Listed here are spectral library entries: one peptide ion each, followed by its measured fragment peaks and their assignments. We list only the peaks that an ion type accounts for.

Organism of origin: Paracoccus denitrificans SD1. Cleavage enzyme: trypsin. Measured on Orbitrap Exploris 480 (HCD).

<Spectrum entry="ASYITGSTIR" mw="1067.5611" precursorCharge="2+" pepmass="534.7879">
<mz_values>74.0609 86.0971 131.0816 136.0758 158.0928 159.0765 175.1191 187.1441 197.1288 215.1397 223.1076 228.0981 246.1090 249.1597 251.1020 277.1551 304.1291 322.1389 365.2169 446.7487 476.2819 616.3477 634.3518 729.4274 747.4363 910.4996</mz_values>
<intensity_values>4 40 7 100 1 9 11 5 2 5 5 2 2 17 4 3 33 13 3 1 4 3 81 2 32 8</intensity_values>
<label>"T immonium" "L/I immonium" "a2" "Y immonium" "y1-NH3" "b2" "y1" "int IT-CO" "int IT-H2O" "int IT" "int SY-CO" "int TGS-H2O" "int TGS" "int YI-CO" "int SY" "int YI" "b3-H2O" "b3" "y7-H2O++" "y8-H2O++" "y4" "y6-H2O" "y6" "y7-H2O" "y7" "y8"</label>
</Spectrum>
Confidence: 0.99

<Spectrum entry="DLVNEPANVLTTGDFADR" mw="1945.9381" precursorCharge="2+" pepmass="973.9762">
<mz_values>169.0973 175.1189 201.1233 214.1184 216.0982 226.0821 229.1183 244.0926 283.1388 290.1459 310.1759 328.1864 341.1461 343.1605 361.1815 382.2076 442.2291 495.2925 508.2511 543.2784 553.2611 554.2469 571.2720 623.2795 680.2992 688.8436 739.3607 781.3462 836.3759 853.3998 882.3942 935.4520 952.4732 995.4785 1094.5471 1208.5880 1279.6261 1358.6688 1359.6637 1376.6808 1487.7056 1505.7234 1602.7393 1619.7635</mz_values>
<intensity_values>2 10 17 8 2 5 34 13 6 2 2 14 1 8 3 8 7 2 14 4 1 4 17 2 12 15 2 14 2 2 33 3 4 42 13 13 8 2 4 100 2 9 2 15</intensity_values>
<label>"int PA" "y1" "a2" "int VN" "int NE-CO" "int NE-H2O" "b2" "int NE" "int PAN" "y2" "b3-H2O" "b3" "int NEP" "int VNE" "y3" "int PANV" "b4" "int PANVL" "y4" "a5" "b5-H2O" "b5-NH3" "b5" "y5" "y6" "y13++" "b7" "y7" "b8-NH3" "b8" "y8" "b9-NH3" "b9" "y9" "y10" "y11" "y12" "y13-H2O" "y13-NH3" "y13" "y14-H2O" "y14" "y15-NH3" "y15"</label>
</Spectrum>
Confidence: 0.99

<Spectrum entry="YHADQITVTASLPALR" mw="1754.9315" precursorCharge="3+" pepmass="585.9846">
<mz_values>136.0757 145.0972 173.0921 173.1284 175.1191 183.1135 183.1494 201.1230 211.1445 228.6499 282.1805 301.1294 359.2399 372.1663 406.1898 415.1950 439.2657 455.7245 456.2924 487.1935 506.2482 515.2587 569.3779 615.2513 656.4090 700.3448 727.4457 728.3364 810.4866 811.3705 828.4954 829.3793 927.5637 1011.4865 1028.6053 1169.5573</mz_values>
<intensity_values>12 9 10 16 22 8 9 14 5 13 4 22 4 8 18 19 13 6 100 8 12 9 19 36 75 5 46 34 5 33 69 19 19 8 8 6</intensity_values>
<label>"Y immonium" "int TA-CO" "int TA" "int TV-CO" "y1" "int TV-H2O" "int LP-CO" "int TV" "int LP" "y4++" "int LPA" "b2" "y3" "b3" "b7-H2O++" "b7++" "y4-NH3" "b8-H2O++" "y4" "b4" "b9-H2O++" "b9++" "y5" "b5" "y6" "a6" "y7" "b6" "y8-H2O" "b7-H2O" "y8" "b7" "y9" "b9-H2O" "y10" "b11-H2O"</label>
</Spectrum>
Confidence: 0.99

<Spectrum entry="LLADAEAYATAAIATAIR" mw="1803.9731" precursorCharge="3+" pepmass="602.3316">
<mz_values>136.0754 173.0917 175.1188 199.1808 227.1752 359.2401 460.2879 531.3239 613.3192 644.4048 684.3510 715.4391 786.4796 847.4280 887.5363 958.5724 1121.6517</mz_values>
<intensity_values>43 23 16 38 34 14 44 100 8 47 15 64 25 10 15 12 7</intensity_values>
<label>"Y immonium" "int AT" "y1" "a2" "b2" "y3" "y4" "y5" "b6" "y6" "b7" "y7" "y8" "b8" "y9" "y10" "y11"</label>
</Spectrum>
Confidence: 0.99